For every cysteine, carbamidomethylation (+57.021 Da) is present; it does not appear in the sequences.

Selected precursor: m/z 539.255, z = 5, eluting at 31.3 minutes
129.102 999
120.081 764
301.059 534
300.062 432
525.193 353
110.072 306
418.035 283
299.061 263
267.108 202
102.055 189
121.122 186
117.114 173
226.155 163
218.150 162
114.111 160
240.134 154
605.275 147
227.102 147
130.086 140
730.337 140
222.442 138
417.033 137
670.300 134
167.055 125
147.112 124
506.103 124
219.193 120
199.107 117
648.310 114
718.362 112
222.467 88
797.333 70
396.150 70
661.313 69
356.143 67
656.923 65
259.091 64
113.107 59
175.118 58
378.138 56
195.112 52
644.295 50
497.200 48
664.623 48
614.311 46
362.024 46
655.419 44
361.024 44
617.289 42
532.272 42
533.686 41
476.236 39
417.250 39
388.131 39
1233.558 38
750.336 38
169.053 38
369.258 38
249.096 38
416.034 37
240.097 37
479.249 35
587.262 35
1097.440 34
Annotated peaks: 102.055 [imm E], 110.072 [imm H], 129.102 [y1-H2O], 130.086 [y1-NH3], 147.112 [y1], 218.150 [y2], 249.096 [b2-H2O], 267.108 [b2], 356.143 [EEP internal], 378.138 [b3-H2O], 388.131 [EEE internal], 396.150 [b3], 476.236 [y4], 479.249 [y8-H2O++], 497.200 [a4], 525.193 [b4], 587.262 [y5-H2O], 605.275 [y5], 617.289 [b10++], 648.310 [y16+++], 718.362 [y6], 730.337 [b12++], 750.336 [b6]
Ranking:
1) HEEEPKPEEKPEEEEKLEEEAK 99%
Elemental formula: C114H178N28O47
Explained intensity: 40%
Taxon: Homo sapiens
Measured neutral mass: 2691.239 Da

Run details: Taxon: Homo sapiens. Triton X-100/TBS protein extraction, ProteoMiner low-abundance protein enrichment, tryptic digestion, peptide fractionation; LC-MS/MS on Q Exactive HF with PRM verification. Conditions of this sample: material: kidney tissue; method: LC-MS/MS, Q Exactive HF. Protease used: trypsin. The spectra were recorded with HCD fragmentation.